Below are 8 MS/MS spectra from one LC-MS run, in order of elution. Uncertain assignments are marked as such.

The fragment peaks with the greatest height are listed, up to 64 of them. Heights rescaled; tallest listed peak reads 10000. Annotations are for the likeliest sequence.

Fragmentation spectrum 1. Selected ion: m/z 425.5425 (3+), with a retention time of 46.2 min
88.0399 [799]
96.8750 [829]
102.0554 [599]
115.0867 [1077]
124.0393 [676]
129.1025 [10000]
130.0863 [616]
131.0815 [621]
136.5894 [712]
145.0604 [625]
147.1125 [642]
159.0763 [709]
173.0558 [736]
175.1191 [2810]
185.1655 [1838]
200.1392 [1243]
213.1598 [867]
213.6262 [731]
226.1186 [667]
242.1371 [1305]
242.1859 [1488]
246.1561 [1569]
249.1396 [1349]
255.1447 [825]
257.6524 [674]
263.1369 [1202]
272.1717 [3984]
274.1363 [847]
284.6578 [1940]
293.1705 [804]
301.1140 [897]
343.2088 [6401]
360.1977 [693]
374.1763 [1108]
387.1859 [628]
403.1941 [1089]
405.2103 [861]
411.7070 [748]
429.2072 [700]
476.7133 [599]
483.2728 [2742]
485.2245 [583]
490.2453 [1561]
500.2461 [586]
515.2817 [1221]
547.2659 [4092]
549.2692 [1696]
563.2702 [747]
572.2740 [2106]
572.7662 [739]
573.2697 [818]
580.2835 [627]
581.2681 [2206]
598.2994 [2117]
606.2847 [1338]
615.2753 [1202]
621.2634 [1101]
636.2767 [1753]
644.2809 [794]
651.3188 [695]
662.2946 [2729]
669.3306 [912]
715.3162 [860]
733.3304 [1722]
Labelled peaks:
| m/z | ion |
|---|---|
| 175.1191 | y1+ |
| 272.1717 | y2+ |
| 136.5894 | y2++ |
| 343.2088 | y3+ |
| 490.2453 | y4+ |
| 547.2659 | y5+ |
| 274.1363 | y5++ |
| 662.2946 | y6+ |
| 733.3304 | y7+ |
| 581.2681 | y11++ |
| 242.1859 | b2+ |
| 255.1447 | y2-NH3+ |
| 242.1371 | y5-CH4SO++ |
| 644.2809 | y6-H2O+ |
| 669.3306 | y7-CH4SO+ |
| 715.3162 | y7-H2O+ |
| 549.2692 | y11-CH4SO++ |
| 263.1369 | b5-NH3++ |
| 301.1140 | internal-N(deam)GQ |
| 429.2072 | internal-KN(deam)GQ |
| 88.0399 | imm. D |
Best candidate: IKN(deam)GQADGM(ox)APR
Reliability: 0.95

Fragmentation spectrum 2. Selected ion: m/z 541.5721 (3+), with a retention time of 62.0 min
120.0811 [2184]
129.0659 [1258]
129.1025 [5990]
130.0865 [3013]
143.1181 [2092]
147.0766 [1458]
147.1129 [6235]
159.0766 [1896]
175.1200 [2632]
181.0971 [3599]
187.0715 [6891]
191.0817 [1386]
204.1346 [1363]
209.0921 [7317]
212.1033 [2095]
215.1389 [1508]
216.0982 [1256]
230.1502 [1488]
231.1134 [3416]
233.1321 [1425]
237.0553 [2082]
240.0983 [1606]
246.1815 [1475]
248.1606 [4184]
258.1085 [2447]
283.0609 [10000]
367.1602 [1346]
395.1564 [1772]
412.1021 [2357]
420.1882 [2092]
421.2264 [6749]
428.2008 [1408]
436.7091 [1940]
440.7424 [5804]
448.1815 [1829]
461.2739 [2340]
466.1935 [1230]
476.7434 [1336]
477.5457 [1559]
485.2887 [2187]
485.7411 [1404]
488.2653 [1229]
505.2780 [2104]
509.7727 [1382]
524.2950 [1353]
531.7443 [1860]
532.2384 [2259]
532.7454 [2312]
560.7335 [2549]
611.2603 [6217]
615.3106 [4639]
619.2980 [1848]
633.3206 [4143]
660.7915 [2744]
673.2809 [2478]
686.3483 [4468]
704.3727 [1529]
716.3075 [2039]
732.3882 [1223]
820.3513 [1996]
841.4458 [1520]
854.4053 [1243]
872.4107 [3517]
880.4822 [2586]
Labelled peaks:
| m/z | ion |
|---|---|
| 175.1200 | y1+ |
| 673.2809 | y5+ |
| 820.3513 | y6+ |
| 560.7335 | y9++ |
| 611.2603 | y10++ |
| 660.7915 | y11++ |
| 466.1935 | y7-H2O++ |
| 716.3075 | y12-NH3++ |
| 147.0766 | a2+ |
| 120.0811 | imm. F |
Best candidate: SSQVTGNEFGSC(cam)H(cam)R
Reliability: 0.40

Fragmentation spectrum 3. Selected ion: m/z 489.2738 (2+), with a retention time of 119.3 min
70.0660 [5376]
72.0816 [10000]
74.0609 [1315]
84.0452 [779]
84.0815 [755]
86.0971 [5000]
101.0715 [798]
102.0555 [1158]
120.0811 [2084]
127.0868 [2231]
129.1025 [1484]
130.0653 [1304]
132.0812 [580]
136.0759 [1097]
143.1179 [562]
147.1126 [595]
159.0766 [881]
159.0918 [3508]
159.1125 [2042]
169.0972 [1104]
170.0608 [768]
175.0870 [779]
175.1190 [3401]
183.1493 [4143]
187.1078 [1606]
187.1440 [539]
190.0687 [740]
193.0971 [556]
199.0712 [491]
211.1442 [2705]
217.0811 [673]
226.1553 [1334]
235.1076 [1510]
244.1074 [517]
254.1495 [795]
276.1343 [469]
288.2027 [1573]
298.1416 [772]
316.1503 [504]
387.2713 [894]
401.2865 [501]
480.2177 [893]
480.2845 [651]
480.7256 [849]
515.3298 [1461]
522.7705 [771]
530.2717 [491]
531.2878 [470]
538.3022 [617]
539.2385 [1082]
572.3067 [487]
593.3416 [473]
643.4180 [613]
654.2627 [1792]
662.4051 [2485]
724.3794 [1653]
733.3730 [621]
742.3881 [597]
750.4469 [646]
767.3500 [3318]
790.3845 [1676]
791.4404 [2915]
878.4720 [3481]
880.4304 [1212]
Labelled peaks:
| m/z | ion |
|---|---|
| 175.1190 | y1+ |
| 288.2027 | y2+ |
| 387.2713 | y3+ |
| 515.3298 | y4+ |
| 791.4404 | y6+ |
| 878.4720 | y7+ |
| 187.1078 | b2+ |
| 316.1503 | b3+ |
| 169.0972 | b2-H2O+ |
| 298.1416 | b3-H2O+ |
| 159.1125 | a2+ |
| 199.0712 | internal-SE-H2O |
| 217.0811 | internal-SE |
| 276.1343 | internal-FQ |
| 72.0816 | imm. V |
| 84.0452 | imm. E-H2O |
| 86.0971 | imm. L/I |
| 101.0715 | imm. Q |
| 102.0555 | imm. E |
| 120.0811 | imm. F |
Best candidate: VSEFQVLR
Reliability: 0.99

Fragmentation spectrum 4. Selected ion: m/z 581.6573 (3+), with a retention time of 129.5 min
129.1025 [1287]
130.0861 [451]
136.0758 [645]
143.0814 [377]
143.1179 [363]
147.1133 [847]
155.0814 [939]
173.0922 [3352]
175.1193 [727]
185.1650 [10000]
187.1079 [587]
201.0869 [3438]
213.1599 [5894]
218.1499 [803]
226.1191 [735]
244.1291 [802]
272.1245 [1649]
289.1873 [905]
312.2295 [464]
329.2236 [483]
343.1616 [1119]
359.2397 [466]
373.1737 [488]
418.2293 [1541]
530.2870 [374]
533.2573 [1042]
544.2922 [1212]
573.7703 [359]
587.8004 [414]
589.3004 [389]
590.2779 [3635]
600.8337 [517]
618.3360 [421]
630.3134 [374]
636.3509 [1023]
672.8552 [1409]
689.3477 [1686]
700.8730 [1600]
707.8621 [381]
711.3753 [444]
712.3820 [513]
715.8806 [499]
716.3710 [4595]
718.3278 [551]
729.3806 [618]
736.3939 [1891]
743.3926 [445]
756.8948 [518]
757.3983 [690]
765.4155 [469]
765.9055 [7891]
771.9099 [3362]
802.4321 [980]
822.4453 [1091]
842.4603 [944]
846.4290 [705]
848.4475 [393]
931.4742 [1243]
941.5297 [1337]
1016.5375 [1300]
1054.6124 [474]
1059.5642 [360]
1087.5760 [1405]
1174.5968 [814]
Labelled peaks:
| m/z | ion |
|---|---|
| 147.1133 | y1+ |
| 218.1499 | y2+ |
| 289.1873 | y3+ |
| 418.2293 | y4+ |
| 533.2573 | y5+ |
| 590.2779 | y6+ |
| 689.3477 | y7+ |
| 802.4321 | y8+ |
| 931.4742 | y9+ |
| 1059.5642 | y10+ |
| 530.2870 | y10++ |
| 1174.5968 | y11+ |
| 587.8004 | y11++ |
| 672.8552 | y13++ |
| 716.3710 | y14++ |
| 765.9055 | y15++ |
| 822.4453 | y16++ |
| 213.1599 | b2+ |
| 312.2295 | b3+ |
| 941.5297 | b9+ |
| 1054.6124 | b10+ |
| 129.1025 | y1-H2O+ |
| 130.0861 | y1-NH3+ |
| 707.8621 | y14-NH3++ |
| 756.8948 | y15-H2O++ |
| 757.3983 | y15-NH3++ |
| 185.1650 | a2+ |
| 143.0814 | internal-AA |
| 173.0922 | internal-EA-CO |
| 187.1079 | internal-VS |
| 201.0869 | internal-EA |
| 244.1291 | internal-DK |
| 272.1245 | internal-VGN(deam) |
| 373.1737 | internal-DKE |
Best candidate: VIVSGIDKELVGN(deam)EAAK
Reliability: 0.99

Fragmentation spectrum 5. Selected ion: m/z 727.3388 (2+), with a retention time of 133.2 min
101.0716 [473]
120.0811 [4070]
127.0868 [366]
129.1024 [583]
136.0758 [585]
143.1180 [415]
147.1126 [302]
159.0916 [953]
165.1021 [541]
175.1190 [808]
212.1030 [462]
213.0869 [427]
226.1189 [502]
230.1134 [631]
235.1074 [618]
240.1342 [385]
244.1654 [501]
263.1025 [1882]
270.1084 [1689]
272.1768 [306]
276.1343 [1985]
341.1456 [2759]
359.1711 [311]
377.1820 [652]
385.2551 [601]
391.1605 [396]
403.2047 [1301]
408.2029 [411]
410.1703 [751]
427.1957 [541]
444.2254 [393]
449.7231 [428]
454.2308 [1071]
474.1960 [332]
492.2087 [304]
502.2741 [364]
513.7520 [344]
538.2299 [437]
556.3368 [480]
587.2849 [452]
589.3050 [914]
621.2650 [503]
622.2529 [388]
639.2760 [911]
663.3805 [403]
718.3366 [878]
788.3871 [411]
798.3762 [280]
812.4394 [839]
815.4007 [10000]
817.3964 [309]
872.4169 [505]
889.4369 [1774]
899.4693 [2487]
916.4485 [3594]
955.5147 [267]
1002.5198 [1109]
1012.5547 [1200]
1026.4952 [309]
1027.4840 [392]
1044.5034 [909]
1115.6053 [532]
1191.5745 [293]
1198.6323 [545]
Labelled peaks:
| m/z | ion |
|---|---|
| 175.1190 | y1+ |
| 403.2047 | y4+ |
| 502.2741 | y5+ |
| 589.3050 | y6+ |
| 815.4007 | y8+ |
| 408.2029 | y8++ |
| 916.4485 | y9+ |
| 1044.5034 | y10+ |
| 1191.5745 | y11+ |
| 263.1025 | b2+ |
| 410.1703 | b3+ |
| 538.2299 | b4+ |
| 639.2760 | b5+ |
| 798.3762 | y8-NH3+ |
| 449.7231 | y9-H2O++ |
| 1026.4952 | y10-H2O+ |
| 1027.4840 | y10-NH3+ |
| 513.7520 | y10-H2O++ |
| 587.2849 | y11-H2O++ |
| 621.2650 | b5-H2O+ |
| 622.2529 | b5-NH3+ |
| 235.1074 | a2+ |
| 212.1030 | internal-QT-H2O |
| 230.1134 | internal-QT |
| 276.1343 | internal-FQ |
| 359.1711 | internal-FQT-H2O |
| 377.1820 | internal-FQT |
| 391.1605 | internal-DFQ |
| 492.2087 | internal-DFQT |
| 101.0716 | imm. Q |
| 120.0811 | imm. F |
Best candidate: FDFQTPESVGGNR
Reliability: 0.99

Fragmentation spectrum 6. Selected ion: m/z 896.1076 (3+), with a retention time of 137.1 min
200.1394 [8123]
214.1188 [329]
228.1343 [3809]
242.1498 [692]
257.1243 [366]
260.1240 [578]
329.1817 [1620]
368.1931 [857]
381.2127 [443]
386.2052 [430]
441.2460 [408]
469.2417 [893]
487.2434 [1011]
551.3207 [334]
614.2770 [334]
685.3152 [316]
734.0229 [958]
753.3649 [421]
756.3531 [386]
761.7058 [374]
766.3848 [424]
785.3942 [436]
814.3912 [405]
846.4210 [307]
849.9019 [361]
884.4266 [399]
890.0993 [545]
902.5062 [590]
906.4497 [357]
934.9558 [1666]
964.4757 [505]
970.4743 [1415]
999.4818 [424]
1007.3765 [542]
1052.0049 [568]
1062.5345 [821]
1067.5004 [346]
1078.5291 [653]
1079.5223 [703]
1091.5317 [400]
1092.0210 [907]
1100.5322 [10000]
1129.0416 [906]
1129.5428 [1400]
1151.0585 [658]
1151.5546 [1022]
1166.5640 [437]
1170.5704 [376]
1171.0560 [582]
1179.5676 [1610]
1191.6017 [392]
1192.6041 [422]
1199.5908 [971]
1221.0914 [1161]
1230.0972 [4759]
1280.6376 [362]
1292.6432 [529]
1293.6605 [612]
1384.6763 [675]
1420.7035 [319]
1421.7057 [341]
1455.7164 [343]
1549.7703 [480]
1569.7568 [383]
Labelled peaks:
| m/z | ion |
|---|---|
| 902.5062 | y9+ |
| 1062.5345 | y10+ |
| 1199.5908 | y11+ |
| 1384.6763 | y13+ |
| 1455.7164 | y14+ |
| 1569.7568 | y15+ |
| 849.9019 | y16++ |
| 906.4497 | y17++ |
| 934.9558 | y18++ |
| 970.4743 | y19++ |
| 1052.0049 | y20++ |
| 1100.5322 | y21++ |
| 1151.0585 | y22++ |
| 1179.5676 | y23++ |
| 1230.0972 | y24++ |
| 228.1343 | b2+ |
| 329.1817 | b3+ |
| 386.2052 | b4+ |
| 1091.5317 | y21-H2O++ |
| 1092.0210 | y21-NH3++ |
| 1170.5704 | y23-H2O++ |
| 1171.0560 | y23-NH3++ |
| 1221.0914 | y24-H2O++ |
| 368.1931 | b4-H2O+ |
| 469.2417 | b5-H2O+ |
| 200.1394 | a2+ |
| 890.0993 | parent-H2O+++ |
| 242.1498 | internal-AGL |
| 257.1243 | internal-AGQ |
| 260.1240 | internal-TGT |
| 1151.5546 | y22++ isotope |
Best candidate: (cam)-AVTGTPYAGLENAGQHC(cam)GTSAVQAIR
Reliability: 0.70

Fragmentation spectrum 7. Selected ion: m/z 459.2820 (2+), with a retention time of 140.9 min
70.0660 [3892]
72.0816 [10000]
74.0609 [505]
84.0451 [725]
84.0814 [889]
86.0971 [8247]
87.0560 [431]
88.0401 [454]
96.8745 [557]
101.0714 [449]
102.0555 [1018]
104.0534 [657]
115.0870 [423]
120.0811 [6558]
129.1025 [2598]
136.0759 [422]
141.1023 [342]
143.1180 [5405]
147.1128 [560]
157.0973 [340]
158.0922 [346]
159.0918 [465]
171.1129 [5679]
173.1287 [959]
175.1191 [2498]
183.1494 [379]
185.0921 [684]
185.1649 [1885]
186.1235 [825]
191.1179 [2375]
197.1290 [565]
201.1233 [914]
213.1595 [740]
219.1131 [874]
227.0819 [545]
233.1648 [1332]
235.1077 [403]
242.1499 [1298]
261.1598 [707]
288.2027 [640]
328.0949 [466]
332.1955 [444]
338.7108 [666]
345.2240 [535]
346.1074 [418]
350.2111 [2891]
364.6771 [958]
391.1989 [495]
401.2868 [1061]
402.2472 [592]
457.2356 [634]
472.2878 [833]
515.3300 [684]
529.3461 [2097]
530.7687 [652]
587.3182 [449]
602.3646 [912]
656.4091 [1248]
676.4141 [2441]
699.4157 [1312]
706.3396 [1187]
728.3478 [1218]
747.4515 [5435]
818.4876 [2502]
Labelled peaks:
| m/z | ion |
|---|---|
| 175.1191 | y1+ |
| 288.2027 | y2+ |
| 401.2868 | y3+ |
| 529.3461 | y4+ |
| 676.4141 | y5+ |
| 338.7108 | y5++ |
| 747.4515 | y6+ |
| 818.4876 | y7+ |
| 171.1129 | b2+ |
| 242.1499 | b3+ |
| 158.0922 | y1-NH3+ |
| 143.1180 | a2+ |
| 191.1179 | internal-AF-CO |
| 219.1131 | internal-AF |
| 72.0816 | imm. V |
| 84.0451 | imm. Q-NH3 |
| 86.0971 | imm. L/I |
| 101.0714 | imm. Q |
| 120.0811 | imm. F |
Best candidate: VAAFQLIR
Reliability: 0.99

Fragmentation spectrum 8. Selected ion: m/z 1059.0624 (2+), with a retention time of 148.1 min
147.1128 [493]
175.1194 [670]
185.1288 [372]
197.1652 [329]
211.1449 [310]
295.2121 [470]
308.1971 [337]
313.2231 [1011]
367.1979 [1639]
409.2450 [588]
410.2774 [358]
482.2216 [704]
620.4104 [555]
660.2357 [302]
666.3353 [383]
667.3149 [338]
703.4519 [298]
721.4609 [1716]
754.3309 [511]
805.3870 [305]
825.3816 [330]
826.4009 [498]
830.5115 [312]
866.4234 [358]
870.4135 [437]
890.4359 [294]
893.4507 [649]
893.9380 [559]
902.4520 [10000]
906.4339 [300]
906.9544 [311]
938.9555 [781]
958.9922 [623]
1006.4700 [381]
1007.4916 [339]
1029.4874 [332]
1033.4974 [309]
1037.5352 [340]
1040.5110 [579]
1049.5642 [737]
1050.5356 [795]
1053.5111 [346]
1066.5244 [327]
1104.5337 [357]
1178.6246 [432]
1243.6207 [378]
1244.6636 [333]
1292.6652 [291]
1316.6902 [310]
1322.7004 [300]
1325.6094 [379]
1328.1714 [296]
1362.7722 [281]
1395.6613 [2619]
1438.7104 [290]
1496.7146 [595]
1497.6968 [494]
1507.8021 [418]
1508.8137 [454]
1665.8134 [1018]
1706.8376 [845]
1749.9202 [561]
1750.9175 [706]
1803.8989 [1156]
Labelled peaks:
| m/z | ion |
|---|---|
| 147.1128 | y1+ |
| 367.1979 | y3+ |
| 482.2216 | y4+ |
| 667.3149 | y7+ |
| 754.3309 | y8+ |
| 825.3816 | y9+ |
| 1066.5244 | y12+ |
| 1395.6613 | y15+ |
| 1496.7146 | y16+ |
| 805.3870 | y17++ |
| 1706.8376 | y18+ |
| 1803.8989 | y19+ |
| 902.4520 | y19++ |
| 958.9922 | y20++ |
| 313.2231 | b3+ |
| 410.2774 | b4+ |
| 620.4104 | b6+ |
| 721.4609 | b7+ |
| 1362.7722 | b14+ |
| 1749.9202 | b19+ |
| 893.4507 | y19-H2O++ |
| 893.9380 | y19-NH3++ |
| 295.2121 | b3-H2O+ |
| 703.4519 | b7-H2O+ |
| 1049.5642 | parent-H2O++ |
| 185.1288 | internal-AL |
| 211.1449 | internal-LP |
| 308.1971 | internal-LPP |
| 409.2450 | internal-PPLT |
| 1750.9175 | b19+ isotope |
Best candidate: KALPPLTPMTGALASGGAN(deam)GYK at M+1
Reliability: 0.70

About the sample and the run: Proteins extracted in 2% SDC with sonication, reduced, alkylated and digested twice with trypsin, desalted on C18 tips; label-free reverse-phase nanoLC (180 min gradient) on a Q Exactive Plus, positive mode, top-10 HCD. The sample: organism: Synechococcus; treatment: cyanophage infection. The digesting enzyme was trypsin. Acquired with HCD fragmentation.